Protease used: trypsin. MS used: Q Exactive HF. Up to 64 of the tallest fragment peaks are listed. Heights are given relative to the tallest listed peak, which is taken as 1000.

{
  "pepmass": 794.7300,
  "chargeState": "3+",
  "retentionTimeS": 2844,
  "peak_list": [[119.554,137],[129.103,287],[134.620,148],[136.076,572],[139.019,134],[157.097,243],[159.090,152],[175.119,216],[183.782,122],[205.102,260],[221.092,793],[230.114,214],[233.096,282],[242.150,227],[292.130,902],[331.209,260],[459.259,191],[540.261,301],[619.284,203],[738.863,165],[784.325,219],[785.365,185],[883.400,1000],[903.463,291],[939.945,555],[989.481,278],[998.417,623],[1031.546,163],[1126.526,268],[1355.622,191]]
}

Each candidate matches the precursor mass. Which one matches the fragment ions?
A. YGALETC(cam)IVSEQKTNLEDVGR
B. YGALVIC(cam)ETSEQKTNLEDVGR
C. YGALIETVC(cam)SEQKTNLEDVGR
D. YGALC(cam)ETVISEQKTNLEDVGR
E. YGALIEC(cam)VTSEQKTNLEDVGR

Answer: B, YGALVIC(cam)ETSEQKTNLEDVGR.

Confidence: 90%
Annotation:
* 129.103 = internal VG-CO
* 136.076 = immonium Y
* 157.097 = internal VG
* 175.119 = y1
* 221.092 = b2
* 242.150 = internal GAL
* 292.130 = b3
* 331.209 = y3
* 738.863 = y13^2+
* 883.400 = y15^2+
* 903.463 = y8
* 939.945 = y16^2+
* 989.481 = y17^2+
* 1031.546 = y9